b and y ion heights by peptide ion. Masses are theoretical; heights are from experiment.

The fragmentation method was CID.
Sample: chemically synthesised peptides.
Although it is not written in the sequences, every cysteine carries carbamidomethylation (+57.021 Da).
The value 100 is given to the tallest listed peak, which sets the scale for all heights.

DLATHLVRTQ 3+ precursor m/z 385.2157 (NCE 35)
463.264 100.0 y8^2
229.118 10.5 b2
427.746 10.0 y7^2
377.222 1.4 y6^2
300.155 1.0 b3
404.225 0.9 y3
503.294 0.6 y4
375.711 0.3 b7^2
519.806 0.3 y9^2
616.378 0.3 y5
308.692 0.3 y5^2
504.285 0.2 b9^2
248.124 0.1 y2
326.177 0.1 b6^2
538.262 0.1 b5
147.076 0.1 y1
252.150 0.1 y4^2
269.635 0.1 b5^2
651.346 0.1 b6
401.203 0.1 b4
753.437 0.1 y6

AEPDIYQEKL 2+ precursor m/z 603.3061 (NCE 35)
503.266 100.0 y8^2
1005.525 12.3 y8
201.087 2.5 b2
526.251 2.5 b5
680.361 2.3 y5
537.759 2.3 b9^2
689.314 1.3 b6
793.445 1.1 y6
946.415 1.1 b8
817.373 0.9 b7
260.197 0.9 y2
517.298 0.8 y4
389.239 0.6 y3
1074.510 0.5 b9
413.167 0.4 b4
908.472 0.4 y7
298.140 0.2 b3
397.226 0.1 y6^2
1134.568 0.1 y9

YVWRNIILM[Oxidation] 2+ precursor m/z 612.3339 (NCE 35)
945.531 100.0 b7
1058.615 57.2 b8
279.137 54.6 y2
832.446 35.8 b6
961.529 18.2 y7
392.221 15.6 y3
529.811 7.4 b8^2
481.268 6.8 y7^2
263.139 5.4 b2
605.319 3.5 b4
473.269 3.4 b7^2
775.449 2.8 y6
505.305 2.1 y4
719.362 1.9 b5
416.727 1.3 b6^2
530.802 1.2 y8^2
1060.597 0.9 y8
449.218 0.8 b3
619.348 0.5 y5
360.185 0.4 b5^2
388.228 0.2 y6^2
303.163 0.1 b4^2

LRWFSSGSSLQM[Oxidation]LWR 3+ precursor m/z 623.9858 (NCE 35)
848.419 100.0 b14^2
749.376 100.0 y5
755.380 89.7 b13^2
361.198 85.8 y2
561.291 46.4 b10^2
690.372 36.5 b5
698.838 35.3 b12^2
834.426 28.2 b7
474.282 28.1 y3
547.277 27.7 y9^2
603.340 23.4 b4
475.250 20.9 y7^2
1008.490 15.0 b9
862.460 14.8 y6
375.192 12.8 y5^2
431.734 12.1 y6^2
921.458 11.7 b8
504.749 10.8 b9^2
949.492 10.3 y7
518.766 10.3 y8^2
1036.524 10.1 y8
461.233 8.9 b8^2
777.404 6.5 b6
707.843 5.8 y12^2
1121.574 4.9 b10
417.716 4.9 b7^2
270.192 4.8 b2
800.882 4.7 y13^2
456.272 3.4 b3
311.163 3.3 y4^2
634.309 2.4 y11^2
878.933 2.3 y14^2
1249.632 2.2 b11
302.174 1.4 b4^2
1093.546 1.1 y9
175.119 1.1 y1
389.206 0.7 b6^2
625.320 0.6 b11^2
1180.578 0.3 y10
1267.610 0.2 y11

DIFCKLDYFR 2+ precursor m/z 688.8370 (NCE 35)
574.781 100.0 y8^2
713.362 57.1 y5
631.324 55.9 y9^2
485.251 54.3 y3
841.457 44.7 y6
600.278 34.4 y4
1001.487 33.4 y7
892.423 30.4 b7
501.247 26.0 y7^2
1148.556 18.2 y8
777.396 12.4 b6
664.312 6.7 b5
376.187 5.9 b3
421.232 4.9 y6^2
229.118 4.6 b2
322.187 4.5 y2
536.217 4.5 b4
1202.555 3.2 b9
1055.487 2.6 b8
389.202 1.1 b6^2
357.184 0.6 y5^2
528.247 0.2 b8^2
1261.640 0.1 y9

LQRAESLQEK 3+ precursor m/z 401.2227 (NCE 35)
544.788 100.0 y9^2
480.759 57.4 y8^2
604.330 17.9 y5
299.669 12.7 b5^2
517.298 6.5 y4
242.150 5.4 b2
598.331 4.9 b5
302.669 3.6 y5^2
343.185 3.1 b6^2
528.278 2.7 b9^2
685.363 2.6 b6
235.148 2.2 b4^2
276.155 2.1 y2
259.153 2.0 y4^2
199.629 1.9 b3^2
463.756 1.9 b8^2
469.288 1.6 b4
147.113 1.5 y1
404.214 1.3 y3
733.373 1.2 y6
798.447 0.9 b7
804.410 0.6 y7
367.190 0.5 y6^2
202.611 0.4 y3^2
926.505 0.3 b8
960.511 0.1 y8
398.251 0.1 b3

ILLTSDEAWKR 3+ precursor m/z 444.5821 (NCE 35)
553.285 100.0 y9^2
227.175 16.3 b2
496.743 13.2 y8^2
609.828 10.4 y10^2
340.259 2.0 b3
345.190 1.7 y5^2
402.704 0.5 y6^2
560.330 0.5 y4
689.373 0.5 y5
643.366 0.4 b6
175.119 0.3 y1
489.293 0.3 y3
280.669 0.3 y4^2
303.214 0.2 y2
891.432 0.1 y7
528.339 0.1 b5
245.150 0.1 y3^2
804.400 0.1 y6
772.409 0.1 b7
152.111 0.1 y2^2
1029.525 0.1 b9
992.480 0.1 y8

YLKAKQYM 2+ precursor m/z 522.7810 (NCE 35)
768.407 100.0 y6
384.707 60.9 y6^2
640.312 55.6 y5
448.255 48.2 b7^2
441.180 31.2 y3
441.249 31.2 y7^2
476.287 26.8 b4
277.155 26.6 b2
732.440 25.5 b6
313.122 24.7 y2
569.275 15.0 y4
604.382 12.3 b5
895.504 10.4 b7
405.250 6.4 b3
881.491 6.3 y7
366.724 3.2 b6^2
150.058 1.9 y1
302.694 0.9 b5^2
285.141 0.4 y4^2
320.660 0.2 y5^2

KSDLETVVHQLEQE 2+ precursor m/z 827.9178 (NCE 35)
754.391 100.0 b13^2
783.363 63.9 y6
872.472 45.8 b8
882.432 38.7 y7
1009.531 36.2 b9
1379.717 32.8 b12
690.362 32.0 b12^2
1250.674 32.0 b11
773.404 31.5 b7
1137.590 26.4 b10
1082.548 16.8 y9
646.304 14.0 y5
625.841 13.0 b11^2
569.299 11.8 b10^2
981.500 11.0 y8
573.288 11.0 b5
1324.674 10.2 y11
1211.590 7.5 y10
1526.733 7.3 y13
763.870 6.9 y13^2
674.336 6.8 b6
331.161 5.6 b3
1439.701 5.1 y12
276.119 4.8 y2
518.246 4.2 y4
387.206 3.9 b7^2
444.245 2.2 b4
405.162 2.0 y3
505.269 1.5 b9^2
720.354 0.9 y12^2
441.719 0.9 y7^2
606.299 0.9 y10^2
491.254 0.6 y8^2
1507.775 0.2 b13

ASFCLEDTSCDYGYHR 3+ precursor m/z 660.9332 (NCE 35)
838.327 100.0 y13^2
758.312 85.6 y12^2
911.862 80.1 y14^2
701.770 65.6 y11^2
637.249 48.4 y10^2
579.260 18.7 b5
579.735 18.7 y9^2
475.241 18.6 y3
532.263 7.6 y4
529.211 6.6 y8^2
823.329 5.8 b7
466.175 5.2 b4
708.302 4.2 b6
903.840 3.6 b15^2
348.167 3.5 y5^2
810.353 3.4 y6
695.326 3.3 y5
924.377 2.3 b8
306.145 2.3 b3
312.178 2.0 y2
485.695 2.0 y7^2
1158.463 1.4 y9
1286.466 1.2 b11
266.635 1.1 y4^2
1057.416 0.8 y8
970.384 0.4 y7
1011.409 0.3 b9
238.124 0.3 y3^2
1506.551 0.1 b13
1171.439 0.1 b10
1273.490 0.1 y10
1449.530 0.1 b12

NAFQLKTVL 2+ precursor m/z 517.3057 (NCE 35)
451.758 100.0 b8^2
902.509 72.3 b8
460.284 40.2 y8^2
460.313 40.2 y4
803.441 38.1 b7
848.524 36.9 y7
461.214 33.1 b4
701.456 30.5 y6
702.393 30.3 b6
574.298 29.9 b5
424.766 21.2 y7^2
333.156 21.1 b3
573.397 19.2 y5
402.224 14.1 b7^2
186.087 10.6 b2
231.170 7.8 y2
332.218 5.4 y3
919.561 3.3 y8
287.202 3.3 y5^2
351.231 1.3 y6^2
351.700 1.3 b6^2

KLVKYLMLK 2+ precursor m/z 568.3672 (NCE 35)
504.320 100.0 y8^2
504.321 100.0 y4
894.548 91.2 y7
989.622 80.8 b8
1007.632 76.5 y8
667.385 50.3 y5
795.480 43.5 y6
876.538 32.5 b7
469.350 29.0 b4
341.255 17.1 b3
745.497 16.6 b6
391.237 14.1 y3
242.186 13.7 b2
260.197 13.3 y2
632.413 9.3 b5
495.314 7.8 b8^2
398.243 7.4 y6^2
373.252 6.3 b6^2
235.178 4.1 b4^2
334.196 3.7 y5^2
316.710 2.6 b5^2

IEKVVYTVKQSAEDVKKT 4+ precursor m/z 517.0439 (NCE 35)
649.370 100.0 b17^3
608.347 41.0 y16^3
606.672 17.3 b16^3
616.846 14.4 y11^2
492.608 12.2 b13^3
503.264 11.7 y9^2
748.901 10.6 y13^2
667.370 9.9 y12^2
238.166 9.6 y4^2
651.361 8.7 y17^3
795.922 8.5 b14^2
475.324 8.5 y4
565.649 8.2 y15^3
567.312 7.8 y10^2
569.366 6.9 b5
798.436 6.5 y14^2
638.369 6.4 b11^2
847.970 6.2 y15^2
243.134 5.2 b2
590.351 5.2 y5
470.297 5.0 b4
466.776 5.0 b8^2
738.409 5.0 b13^2
719.393 4.8 y6
295.679 3.7 y5^2
790.430 3.7 y7
439.235 3.4 y8^2
594.853 3.1 b10^2
445.249 3.1 y12^3
532.626 2.9 y14^3
673.888 2.9 b12^2
732.429 2.7 b6
376.255 2.7 y3
248.160 2.6 y2
530.824 2.3 b9^2
530.951 2.3 b14^3
360.200 2.3 y6^2
417.242 2.2 b7^2
371.229 1.7 b3
932.545 1.6 b8
366.718 1.6 b6^2
909.504 1.4 b16^2
395.719 1.3 y7^2
833.477 1.2 b7
877.463 1.1 y8
563.973 1.1 b15^3
845.457 1.0 b15^2
378.544 0.9 y10^3
159.113 0.8 y4^3
197.455 0.8 y5^3
285.186 0.8 b5^2
1005.521 0.7 y9
186.118 0.7 b3^2
335.845 0.4 y9^3
264.148 0.4 y7^3
1188.699 0.3 b10
293.159 0.3 y8^3
1060.640 0.3 b9
976.539 0.2 y17^2
1333.732 0.1 y12
1275.731 0.1 b11
1232.684 0.1 y11